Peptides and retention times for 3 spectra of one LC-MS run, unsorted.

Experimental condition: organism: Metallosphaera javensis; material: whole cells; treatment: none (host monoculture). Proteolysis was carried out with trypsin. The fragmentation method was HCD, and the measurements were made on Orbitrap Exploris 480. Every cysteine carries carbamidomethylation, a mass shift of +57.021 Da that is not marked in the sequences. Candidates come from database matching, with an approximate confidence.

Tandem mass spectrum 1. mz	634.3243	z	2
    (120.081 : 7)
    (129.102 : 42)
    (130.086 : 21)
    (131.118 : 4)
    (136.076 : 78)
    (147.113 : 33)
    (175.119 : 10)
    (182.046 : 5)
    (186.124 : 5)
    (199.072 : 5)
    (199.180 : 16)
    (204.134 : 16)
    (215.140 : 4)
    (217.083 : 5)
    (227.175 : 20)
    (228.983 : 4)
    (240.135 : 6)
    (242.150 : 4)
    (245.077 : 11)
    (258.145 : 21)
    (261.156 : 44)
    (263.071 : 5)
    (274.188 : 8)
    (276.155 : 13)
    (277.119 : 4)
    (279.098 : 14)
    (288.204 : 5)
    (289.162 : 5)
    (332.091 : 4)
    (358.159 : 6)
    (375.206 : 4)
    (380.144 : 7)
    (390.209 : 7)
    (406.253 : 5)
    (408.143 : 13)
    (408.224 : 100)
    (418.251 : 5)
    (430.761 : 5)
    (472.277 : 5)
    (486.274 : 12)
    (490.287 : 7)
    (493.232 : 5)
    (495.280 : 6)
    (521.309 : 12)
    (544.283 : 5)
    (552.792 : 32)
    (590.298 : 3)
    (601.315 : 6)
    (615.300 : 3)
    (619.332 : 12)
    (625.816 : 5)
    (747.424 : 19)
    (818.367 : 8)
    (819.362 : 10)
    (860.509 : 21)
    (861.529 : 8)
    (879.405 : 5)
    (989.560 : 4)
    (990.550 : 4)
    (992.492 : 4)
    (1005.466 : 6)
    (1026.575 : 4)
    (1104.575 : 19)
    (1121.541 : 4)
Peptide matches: {"YN[+0.9840]EIKETIEK": 0.99}
Fragment ions:
    (120.081 : 7) ?
    (129.102 : 42) y1-H2O
    (130.086 : 21) y1-NH3
    (131.118 : 4) ?
    (136.076 : 78) Y immonium
    (147.113 : 33) y1
    (175.119 : 10) ?
    (182.046 : 5) ?
    (186.124 : 5) ?
    (199.072 : 5) ?
    (199.180 : 16) ?
    (204.134 : 16) ?
    (215.140 : 4) int TI
    (217.083 : 5) int N[+0.9840]E-CO
    (227.175 : 20) ?
    (228.983 : 4) ?
    (240.135 : 6) ?
    (242.150 : 4) ?
    (245.077 : 11) int N[+0.9840]E
    (258.145 : 21) y2-H2O
    (261.156 : 44) ?
    (263.071 : 5) ?
    (274.188 : 8) ?
    (276.155 : 13) y2
    (277.119 : 4) ?
    (279.098 : 14) b2
    (288.204 : 5) ?
    (289.162 : 5) ?
    (332.091 : 4) ?
    (358.159 : 6) int N[+0.9840]EI
    (375.206 : 4) ?
    (380.144 : 7) a3
    (390.209 : 7) ?
    (406.253 : 5) ?
    (408.143 : 13) b3
    (408.224 : 100) ?
    (418.251 : 5) ?
    (430.761 : 5) y7^2+
    (472.277 : 5) y4-H2O
    (486.274 : 12) y8-H2O^2+
    (490.287 : 7) y4
    (493.232 : 5) ?
    (495.280 : 6) y8^2+
    (521.309 : 12) ?
    (544.283 : 5) y9-NH3^2+
    (552.792 : 32) y9^2+
    (590.298 : 3) ?
    (601.315 : 6) y5-H2O
    (615.300 : 3) ?
    (619.332 : 12) y5
    (625.816 : 5) parent-NH3^2+
    (747.424 : 19) y6
    (818.367 : 8) ?
    (819.362 : 10) ?
    (860.509 : 21) y7
    (861.529 : 8) ?
    (879.405 : 5) b7
    (989.560 : 4) y8
    (990.550 : 4) ?
    (992.492 : 4) b8
    (1005.466 : 6) ?
    (1026.575 : 4) ?
    (1104.575 : 19) y9
    (1121.541 : 4) b9
tR = 28.1 min

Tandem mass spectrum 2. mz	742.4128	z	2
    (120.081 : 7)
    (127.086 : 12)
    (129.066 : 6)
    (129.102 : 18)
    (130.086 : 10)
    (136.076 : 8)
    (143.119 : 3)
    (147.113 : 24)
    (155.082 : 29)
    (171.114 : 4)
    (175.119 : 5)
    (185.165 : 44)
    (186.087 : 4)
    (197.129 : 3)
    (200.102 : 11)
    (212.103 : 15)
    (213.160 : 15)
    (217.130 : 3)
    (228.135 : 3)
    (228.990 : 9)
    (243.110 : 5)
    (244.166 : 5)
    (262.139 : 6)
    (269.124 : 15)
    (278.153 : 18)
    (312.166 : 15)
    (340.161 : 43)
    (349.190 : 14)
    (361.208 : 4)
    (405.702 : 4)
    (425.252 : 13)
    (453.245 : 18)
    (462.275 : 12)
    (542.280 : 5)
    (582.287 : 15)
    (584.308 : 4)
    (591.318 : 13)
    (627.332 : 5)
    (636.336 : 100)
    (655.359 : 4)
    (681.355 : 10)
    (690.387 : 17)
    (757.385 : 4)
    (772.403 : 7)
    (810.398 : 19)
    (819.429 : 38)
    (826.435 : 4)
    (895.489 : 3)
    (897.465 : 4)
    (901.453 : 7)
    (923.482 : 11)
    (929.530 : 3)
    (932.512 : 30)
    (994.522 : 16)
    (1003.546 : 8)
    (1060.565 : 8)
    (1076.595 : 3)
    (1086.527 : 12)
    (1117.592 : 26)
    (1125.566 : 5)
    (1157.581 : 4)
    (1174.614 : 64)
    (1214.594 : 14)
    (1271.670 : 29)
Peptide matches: {"IVPGGGAIEVELAMK": 0.99}
Fragment ions:
    (120.081 : 7) ?
    (127.086 : 12) int PG-CO
    (129.066 : 6) int GA
    (129.102 : 18) y1-H2O
    (130.086 : 10) y1-NH3
    (136.076 : 8) ?
    (143.119 : 3) ?
    (147.113 : 24) y1
    (155.082 : 29) int PG
    (171.114 : 4) ?
    (175.119 : 5) ?
    (185.165 : 44) a2
    (186.087 : 4) int GGA
    (197.129 : 3) int VP
    (200.102 : 11) ?
    (212.103 : 15) int PGG
    (213.160 : 15) b2
    (217.130 : 3) ?
    (228.135 : 3) ?
    (228.990 : 9) ?
    (243.110 : 5) int GGGA
    (244.166 : 5) ?
    (262.139 : 6) ?
    (269.124 : 15) int PGGG
    (278.153 : 18) y2
    (312.166 : 15) ?
    (340.161 : 43) int PGGGA
    (349.190 : 14) y3
    (361.208 : 4) ?
    (405.702 : 4) ?
    (425.252 : 13) ?
    (453.245 : 18) int PGGGAI
    (462.275 : 12) y4
    (542.280 : 5) ?
    (582.287 : 15) ?
    (584.308 : 4) ?
    (591.318 : 13) y5
    (627.332 : 5) y13-H2O^2+
    (636.336 : 100) y13^2+
    (655.359 : 4) ?
    (681.355 : 10) ?
    (690.387 : 17) y6
    (757.385 : 4) ?
    (772.403 : 7) ?
    (810.398 : 19) ?
    (819.429 : 38) y7
    (826.435 : 4) ?
    (895.489 : 3) ?
    (897.465 : 4) ?
    (901.453 : 7) ?
    (923.482 : 11) ?
    (929.530 : 3) ?
    (932.512 : 30) y8
    (994.522 : 16) ?
    (1003.546 : 8) y9
    (1060.565 : 8) y10
    (1076.595 : 3) ?
    (1086.527 : 12) ?
    (1117.592 : 26) y11
    (1125.566 : 5) ?
    (1157.581 : 4) y12-NH3
    (1174.614 : 64) y12
    (1214.594 : 14) ?
    (1271.670 : 29) y13
tR = 58.5 min

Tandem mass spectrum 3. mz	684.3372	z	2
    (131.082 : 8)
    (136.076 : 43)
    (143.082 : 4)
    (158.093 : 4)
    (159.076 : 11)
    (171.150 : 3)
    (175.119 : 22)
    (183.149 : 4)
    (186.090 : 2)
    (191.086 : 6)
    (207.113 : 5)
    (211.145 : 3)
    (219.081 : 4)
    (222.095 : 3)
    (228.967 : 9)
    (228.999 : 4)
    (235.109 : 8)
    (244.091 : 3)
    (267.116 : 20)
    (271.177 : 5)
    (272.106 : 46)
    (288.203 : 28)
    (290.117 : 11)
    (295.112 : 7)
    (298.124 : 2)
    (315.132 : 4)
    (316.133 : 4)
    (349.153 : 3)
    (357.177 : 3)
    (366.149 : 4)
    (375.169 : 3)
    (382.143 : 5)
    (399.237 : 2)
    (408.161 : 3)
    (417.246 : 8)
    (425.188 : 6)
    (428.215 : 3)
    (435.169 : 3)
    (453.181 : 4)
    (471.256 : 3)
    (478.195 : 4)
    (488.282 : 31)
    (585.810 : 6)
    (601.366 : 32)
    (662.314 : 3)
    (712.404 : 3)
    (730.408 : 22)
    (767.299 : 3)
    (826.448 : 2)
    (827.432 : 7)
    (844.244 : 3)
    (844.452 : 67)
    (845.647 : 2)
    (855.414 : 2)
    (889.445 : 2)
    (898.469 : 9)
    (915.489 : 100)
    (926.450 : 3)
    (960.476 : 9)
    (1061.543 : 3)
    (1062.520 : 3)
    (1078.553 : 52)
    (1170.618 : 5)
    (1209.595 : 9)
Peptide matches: {"ASMYANEIAEIR": 0.98}
Fragment ions:
    (131.082 : 8) a2
    (136.076 : 43) Y immonium
    (143.082 : 4) ?
    (158.093 : 4) y1-NH3
    (159.076 : 11) b2
    (171.150 : 3) ?
    (175.119 : 22) y1
    (183.149 : 4) ?
    (186.090 : 2) ?
    (191.086 : 6) int SM-CO
    (207.113 : 5) int YA-CO
    (211.145 : 3) ?
    (219.081 : 4) int SM
    (222.095 : 3) ?
    (228.967 : 9) ?
    (228.999 : 4) ?
    (235.109 : 8) int YA
    (244.091 : 3) int NE
    (267.116 : 20) int MY-CO
    (271.177 : 5) y2-NH3
    (272.106 : 46) b3-H2O
    (288.203 : 28) y2
    (290.117 : 11) b3
    (295.112 : 7) int MY
    (298.124 : 2) ?
    (315.132 : 4) int ANE
    (316.133 : 4) ?
    (349.153 : 3) int YAN
    (357.177 : 3) int NEI
    (366.149 : 4) int MYA
    (375.169 : 3) ?
    (382.143 : 5) int SMY
    (399.237 : 2) y3-H2O
    (408.161 : 3) ?
    (417.246 : 8) y3
    (425.188 : 6) a4
    (428.215 : 3) int ANEI
    (435.169 : 3) b4-H2O
    (453.181 : 4) b4
    (471.256 : 3) y4-NH3
    (478.195 : 4) int YANE
    (488.282 : 31) y4
    (585.810 : 6) ?
    (601.366 : 32) y5
    (662.314 : 3) ?
    (712.404 : 3) y6-H2O
    (730.408 : 22) y6
    (767.299 : 3) b7
    (826.448 : 2) y7-H2O
    (827.432 : 7) y7-NH3
    (844.244 : 3) ?
    (844.452 : 67) y7
    (845.647 : 2) ?
    (855.414 : 2) ?
    (889.445 : 2) ?
    (898.469 : 9) y8-NH3
    (915.489 : 100) y8
    (926.450 : 3) ?
    (960.476 : 9) ?
    (1061.543 : 3) ?
    (1062.520 : 3) ?
    (1078.553 : 52) y9
    (1170.618 : 5) ?
    (1209.595 : 9) y10
tR = 45.3 min